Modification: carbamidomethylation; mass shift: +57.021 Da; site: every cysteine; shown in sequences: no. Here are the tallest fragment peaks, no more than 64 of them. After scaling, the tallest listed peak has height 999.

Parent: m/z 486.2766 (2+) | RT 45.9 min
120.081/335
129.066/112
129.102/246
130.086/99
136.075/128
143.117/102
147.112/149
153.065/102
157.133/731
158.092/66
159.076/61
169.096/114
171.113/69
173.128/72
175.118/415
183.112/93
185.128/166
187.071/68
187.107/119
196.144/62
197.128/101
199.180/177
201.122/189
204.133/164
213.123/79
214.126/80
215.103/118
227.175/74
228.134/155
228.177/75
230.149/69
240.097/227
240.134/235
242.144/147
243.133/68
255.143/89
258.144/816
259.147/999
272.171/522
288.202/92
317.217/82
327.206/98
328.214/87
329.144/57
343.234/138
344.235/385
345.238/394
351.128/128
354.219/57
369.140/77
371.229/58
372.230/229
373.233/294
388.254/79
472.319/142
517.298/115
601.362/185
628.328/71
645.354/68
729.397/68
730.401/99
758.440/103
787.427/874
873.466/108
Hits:
- ALGEEALLR | highly likely, 95%
Calculated mass: 970.5447 Da; Precursor error: -6.3 ppm; Bond coverage: 6 of 8; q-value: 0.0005; Protein match: SEC14-like protein 1 (Sec14l1, A8Y5H7); Location: 357-365
Peak labels:
a2: 157.133
y1-17: 158.092
y1: 175.118
b2: 185.128
y2: 288.202
y4: 472.319
y5: 601.362
y6: 730.401
y7: 787.427
Probably co-isolated: VDLQEALGK/2 at m/z 486.77, with y1 147.112, y2 204.133, b2 215.103, y3 317.217, y4 388.254, y5 517.298, y6 645.354, y7 758.440, y8 873.466

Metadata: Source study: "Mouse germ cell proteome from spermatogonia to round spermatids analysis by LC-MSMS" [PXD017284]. Taxon: Mus musculus. Experimental condition: material: male germ cells; fraction: fraction 1. The peptides come from proteins digested with trypsin. Instrument used: Q Exactive HF. Fragmentation used: HCD.